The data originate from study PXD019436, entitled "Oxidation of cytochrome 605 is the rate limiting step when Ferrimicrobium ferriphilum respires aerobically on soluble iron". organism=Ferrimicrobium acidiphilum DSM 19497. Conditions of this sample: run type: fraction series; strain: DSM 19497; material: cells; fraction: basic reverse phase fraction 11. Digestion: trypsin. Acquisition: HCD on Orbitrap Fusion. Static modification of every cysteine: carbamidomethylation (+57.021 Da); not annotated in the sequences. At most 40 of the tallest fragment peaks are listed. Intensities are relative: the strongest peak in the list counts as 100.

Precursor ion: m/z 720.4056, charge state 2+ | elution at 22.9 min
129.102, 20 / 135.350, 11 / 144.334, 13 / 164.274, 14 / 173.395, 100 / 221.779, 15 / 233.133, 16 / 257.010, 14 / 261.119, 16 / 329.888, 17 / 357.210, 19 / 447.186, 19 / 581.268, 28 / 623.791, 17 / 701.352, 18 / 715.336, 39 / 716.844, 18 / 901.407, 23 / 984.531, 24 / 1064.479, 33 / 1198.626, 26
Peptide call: LKDVAVLCHGLSK (confidence 0.90)
Modifications: only the fixed ones; Chemical formula: C63H110N18O18S; Calculated monoisotopic mass: 1438.7966 Da; Backbone bonds with an ion: 4 of 12; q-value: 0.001; Protein match: DUF262 domain-containing protein (FEAC_28740, A0A0D8FQI6); Neutral mass: 1438.797 Da
Fragment matches:
129.102, 20 = y1-H2O / 135.350, 11 = unassigned / 144.334, 13 = unassigned / 164.274, 14 = unassigned / 173.395, 100 = unassigned / 221.779, 15 = unassigned / 233.133, 16 = unassigned / 257.010, 14 = unassigned / 261.119, 16 = unassigned / 329.888, 17 = unassigned / 357.210, 19 = b3 / 447.186, 19 = unassigned / 581.268, 28 = unassigned / 623.791, 17 = unassigned / 701.352, 18 = y6 / 715.336, 39 = unassigned / 716.844, 18 = unassigned / 901.407, 23 = unassigned / 984.531, 24 = y9 / 1064.479, 33 = unassigned / 1198.626, 26 = y11